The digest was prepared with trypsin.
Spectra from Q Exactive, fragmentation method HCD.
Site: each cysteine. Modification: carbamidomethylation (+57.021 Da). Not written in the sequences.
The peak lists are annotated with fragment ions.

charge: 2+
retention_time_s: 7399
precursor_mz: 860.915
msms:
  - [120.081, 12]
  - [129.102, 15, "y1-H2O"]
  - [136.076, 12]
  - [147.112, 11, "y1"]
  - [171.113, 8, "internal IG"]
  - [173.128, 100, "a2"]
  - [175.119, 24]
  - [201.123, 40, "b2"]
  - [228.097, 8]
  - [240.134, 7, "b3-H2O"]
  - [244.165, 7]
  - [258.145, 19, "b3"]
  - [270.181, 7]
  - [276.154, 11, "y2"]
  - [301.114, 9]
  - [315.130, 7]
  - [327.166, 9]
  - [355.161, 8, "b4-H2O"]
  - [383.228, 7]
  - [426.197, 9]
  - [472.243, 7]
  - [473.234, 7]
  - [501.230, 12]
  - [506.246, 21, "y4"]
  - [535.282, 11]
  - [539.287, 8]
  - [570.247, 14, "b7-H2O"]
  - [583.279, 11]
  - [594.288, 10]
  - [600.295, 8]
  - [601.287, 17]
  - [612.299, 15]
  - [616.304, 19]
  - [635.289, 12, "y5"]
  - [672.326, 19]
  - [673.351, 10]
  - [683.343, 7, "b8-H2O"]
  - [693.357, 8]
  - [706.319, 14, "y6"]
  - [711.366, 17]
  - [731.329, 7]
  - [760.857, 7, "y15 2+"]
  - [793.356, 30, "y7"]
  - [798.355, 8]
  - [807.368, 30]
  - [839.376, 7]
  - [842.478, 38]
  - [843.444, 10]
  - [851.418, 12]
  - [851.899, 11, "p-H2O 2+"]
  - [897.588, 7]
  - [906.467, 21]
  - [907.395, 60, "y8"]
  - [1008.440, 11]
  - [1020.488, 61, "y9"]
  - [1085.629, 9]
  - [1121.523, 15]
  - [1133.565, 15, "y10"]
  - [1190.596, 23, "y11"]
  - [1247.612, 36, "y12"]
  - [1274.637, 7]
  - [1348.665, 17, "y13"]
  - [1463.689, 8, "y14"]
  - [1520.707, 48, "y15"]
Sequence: SIGS[+27.9949]TGGLLNSAETEEK
How sure: fairly high
Mods: formylation on S4; Molecular formula: C70H117N19O31; Backbone bonds with an ion: 14 of 16; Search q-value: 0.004; Observed mass: 1719.815 Da; Order taken from the database: S1-I2, T14-E15